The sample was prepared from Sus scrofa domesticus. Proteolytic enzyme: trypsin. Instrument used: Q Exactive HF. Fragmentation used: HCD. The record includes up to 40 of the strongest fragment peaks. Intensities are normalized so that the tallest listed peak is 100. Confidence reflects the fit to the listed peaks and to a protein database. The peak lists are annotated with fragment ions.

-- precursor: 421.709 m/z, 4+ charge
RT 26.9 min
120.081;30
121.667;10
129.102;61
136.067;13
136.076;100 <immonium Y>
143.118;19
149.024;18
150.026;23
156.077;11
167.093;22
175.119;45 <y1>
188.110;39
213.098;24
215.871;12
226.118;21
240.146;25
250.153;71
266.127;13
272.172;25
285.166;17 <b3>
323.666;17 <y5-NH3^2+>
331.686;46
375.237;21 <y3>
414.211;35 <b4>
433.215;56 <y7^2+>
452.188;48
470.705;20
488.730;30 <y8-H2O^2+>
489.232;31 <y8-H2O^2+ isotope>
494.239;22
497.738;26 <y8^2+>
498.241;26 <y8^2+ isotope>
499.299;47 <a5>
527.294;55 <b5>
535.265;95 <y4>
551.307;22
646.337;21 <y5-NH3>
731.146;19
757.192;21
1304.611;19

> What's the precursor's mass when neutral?
M = (m/z − 1.00728) × 4 = 1682.807 Da.

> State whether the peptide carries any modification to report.
Yes, it bears carbamidomethylation on C11.

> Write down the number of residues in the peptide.
14 residues in total.

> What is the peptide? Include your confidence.
1) AGREIYESDKC[+57.0215]SIR: 99%

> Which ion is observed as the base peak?
At m/z 136.076: immonium Y, corresponding to the immonium ion of tyrosine.

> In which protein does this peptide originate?
Titin (A0A8D0P1X1), residues 4477 to 4490 (other genes whose proteins hold it: 17).

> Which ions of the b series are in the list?
b3, b4 and b5.